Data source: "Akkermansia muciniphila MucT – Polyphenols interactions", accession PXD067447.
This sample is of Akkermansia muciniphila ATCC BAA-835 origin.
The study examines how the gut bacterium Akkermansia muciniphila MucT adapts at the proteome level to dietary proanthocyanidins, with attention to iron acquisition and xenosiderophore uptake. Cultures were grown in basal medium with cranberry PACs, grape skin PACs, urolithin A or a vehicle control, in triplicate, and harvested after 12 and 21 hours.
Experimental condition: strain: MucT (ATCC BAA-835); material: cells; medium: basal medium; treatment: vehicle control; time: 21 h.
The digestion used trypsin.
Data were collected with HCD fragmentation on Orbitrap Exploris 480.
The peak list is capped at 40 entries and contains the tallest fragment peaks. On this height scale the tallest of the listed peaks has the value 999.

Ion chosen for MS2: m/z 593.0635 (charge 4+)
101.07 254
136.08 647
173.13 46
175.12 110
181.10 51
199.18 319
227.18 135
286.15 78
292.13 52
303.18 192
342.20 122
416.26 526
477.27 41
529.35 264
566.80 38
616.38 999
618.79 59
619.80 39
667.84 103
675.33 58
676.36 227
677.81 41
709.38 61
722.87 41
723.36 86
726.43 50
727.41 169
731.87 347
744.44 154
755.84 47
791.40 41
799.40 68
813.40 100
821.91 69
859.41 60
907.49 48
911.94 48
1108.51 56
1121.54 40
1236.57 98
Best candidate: LLDYVKREDMAQYQSLIQR
Match confidence: 99%
Mods: none; Elemental formula: C104H169N29O32S; Backbone bonds with an ion: 11 of 18; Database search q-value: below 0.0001; Order taken from the database: Y4-D9, M10-A11
Assigned peaks: 616.38 is y5, 136.08 is immonium Y, 416.26 is y3, 731.87 is b12++, 199.18 is a2, 529.35 is y4, 101.07 is immonium Q, 303.18 is y2, 727.41 is y6-NH3, 744.44 is y6, 227.18 is b2, 342.20 is b3, 175.12 is y1, 667.84 is b11++, 813.40 is b13++, 723.36 is b12-NH3++, 286.15 is y2-NH3, 292.13 is int. QY, 726.43 is y6-H2O, 907.49 is y7, 911.94 is b15-H2O++, 722.87 is b12-H2O++, 566.80 is b9++